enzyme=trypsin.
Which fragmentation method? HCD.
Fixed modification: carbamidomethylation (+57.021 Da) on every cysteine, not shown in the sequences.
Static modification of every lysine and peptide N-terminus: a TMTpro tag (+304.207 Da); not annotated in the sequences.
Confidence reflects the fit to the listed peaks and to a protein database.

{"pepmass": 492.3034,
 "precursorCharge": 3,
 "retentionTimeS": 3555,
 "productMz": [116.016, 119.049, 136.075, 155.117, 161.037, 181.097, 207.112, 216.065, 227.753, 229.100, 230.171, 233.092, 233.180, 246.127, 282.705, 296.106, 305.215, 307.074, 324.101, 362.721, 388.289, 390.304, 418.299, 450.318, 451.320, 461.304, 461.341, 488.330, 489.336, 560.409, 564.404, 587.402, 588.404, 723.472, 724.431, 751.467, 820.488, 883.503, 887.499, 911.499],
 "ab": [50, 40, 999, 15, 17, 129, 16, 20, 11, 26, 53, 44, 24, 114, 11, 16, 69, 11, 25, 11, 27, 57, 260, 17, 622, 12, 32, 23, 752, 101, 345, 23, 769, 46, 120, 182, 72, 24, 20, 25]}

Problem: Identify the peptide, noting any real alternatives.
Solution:
1. LAVYCLK, 99%

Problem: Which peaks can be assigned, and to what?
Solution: 136.075 (imm Y); 282.705 (y2^2); 296.106 (internal YC-CO); 305.215 (cleaved tag); 324.101 (internal YC); 362.721 (y3^2); 390.304 (a1); 418.299 (b1); 451.320 (y1); 461.341 (a2); 489.336 (b2); 560.409 (a3); 564.404 (y2); 588.404 (b3); 723.472 (a4); 724.431 (y3); 751.467 (b4); 883.503 (a5); 887.499 (y4); 911.499 (b5)

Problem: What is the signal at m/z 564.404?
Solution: m/z 564.404: y2, the last 2 residues (LK), charge 1+.

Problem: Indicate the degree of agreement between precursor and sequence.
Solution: A theoretical m/z of 492.3031 puts the error at +0.6 ppm.

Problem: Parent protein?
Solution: DNA polymerase delta catalytic subunit (POLD1, P28340), residues 508 to 514.

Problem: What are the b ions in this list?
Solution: b1, b2, b3, b4 and b5.